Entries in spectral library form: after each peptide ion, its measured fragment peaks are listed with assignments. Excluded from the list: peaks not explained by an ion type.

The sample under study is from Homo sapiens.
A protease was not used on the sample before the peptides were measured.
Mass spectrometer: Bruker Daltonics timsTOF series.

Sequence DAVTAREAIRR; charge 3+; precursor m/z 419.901
331.216 (1.1) <y2>
414.224 (4.6) <p-NH3+++>
477.782 (1.6) <y8-H2O++>
563.318 (4.6) <y10-NH3++>
571.836 (2.8) <y10++>
614.324 (1.6) <b6>
644.380 (2.2) <y5>
743.364 (2.2) <b7>
783.466 (3.0) <y6-NH3>
853.521 (3.6) <y7-H2O>
854.484 (1.8) <y7-NH3>
871.501 (3.7) <y7>
955.538 (19.6) <y8-NH3>
972.560 (22.2) <y8>
1054.604 (21.7) <y9-NH3>
1071.631 (37.0) <y9>
1083.581 (3.0) <b10>
1142.658 (7.9) <y10>
1257.687 (100.0) <p>
Posterior probability: 0.99

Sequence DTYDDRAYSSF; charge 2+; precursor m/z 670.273
253.113 (13.2) <y2>
322.133 (4.6) <y3-H2O>
506.238 (4.7) <internal-DRAY>
535.210 (5.5) <b9-H2O++>
730.346 (13.8) <y6>
766.291 (13.3) <b6>
809.336 (14.5) <a7>
837.333 (31.4) <b7>
845.371 (36.2) <y7>
960.403 (100.0) <y8>
972.403 (33.4) <a8>
982.383 (16.0) <b8-H2O>
1000.395 (84.6) <b8>
1059.430 (19.0) <a9>
1069.417 (28.3) <b9-H2O>
1087.425 (98.5) <b9>
1105.451 (11.1) <y9-H2O>
1123.462 (88.7) <y9>
1146.456 (7.1) <a10>
1156.437 (31.6) <b10-H2O>
1174.460 (53.5) <b10>
Posterior probability: 0.99

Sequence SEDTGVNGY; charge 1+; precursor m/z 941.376
373.167 (24.3) <internal-DTGV>
472.165 (62.0) <b5-H2O>
490.170 (77.9) <b5>
492.204 (20.1) <y5-NH3>
561.246 (86.8) <a6>
571.231 (78.2) <b6-H2O>
589.243 (100.0) <b6>
593.249 (15.7) <y6-NH3>
610.275 (20.0) <y6>
685.266 (30.7) <b7-H2O>
703.282 (51.5) <b7>
708.282 (12.6) <y7-NH3>
742.302 (30.4) <b8-H2O>
760.303 (51.9) <b8>
923.375 (35.7) <p-H2O>
924.357 (90.2) <p-NH3>
Posterior probability: 0.99

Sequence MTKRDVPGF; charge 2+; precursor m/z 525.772
320.155 (29.7) <y3>
419.223 (3.5) <y4>
499.294 (4.5) <internal-KRDV>
615.287 (3.8) <b5-NH3>
632.312 (64.9) <b5>
690.359 (3.2) <y6>
703.386 (86.9) <a6>
713.377 (7.8) <b6-H2O>
731.381 (100.0) <b6>
800.441 (11.7) <y7-H2O>
818.446 (38.1) <y7>
828.427 (4.9) <b7>
857.454 (9.7) <a8>
858.447 (5.5) <a8 iso1>
885.456 (34.5) <b8>
901.478 (4.0) <y8-H2O>
919.494 (58.3) <y8>
Posterior probability: 0.99

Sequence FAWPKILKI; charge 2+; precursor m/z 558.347
260.192 (3.3) <y2>
405.187 (4.1) <b3>
452.317 (20.3) <internal-PKIL>
483.357 (3.8) <internal-KILK>
486.356 (4.9) <y4>
502.241 (3.6) <b4>
525.313 (3.0) <internal-WPKI>
580.415 (44.4) <internal-PKILK>
614.459 (10.7) <y5>
694.483 (2.1) <y6-NH3>
711.506 (100.0) <y6>
715.413 (2.5) <a6>
726.403 (2.7) <b6-NH3>
743.420 (19.2) <b6>
828.499 (5.7) <a7>
856.506 (19.3) <b7>
880.575 (17.0) <y7-NH3>
897.588 (55.7) <y7>
968.616 (13.8) <y8>
984.604 (10.0) <b8>
1115.687 (53.1) <p>
Posterior probability: 0.99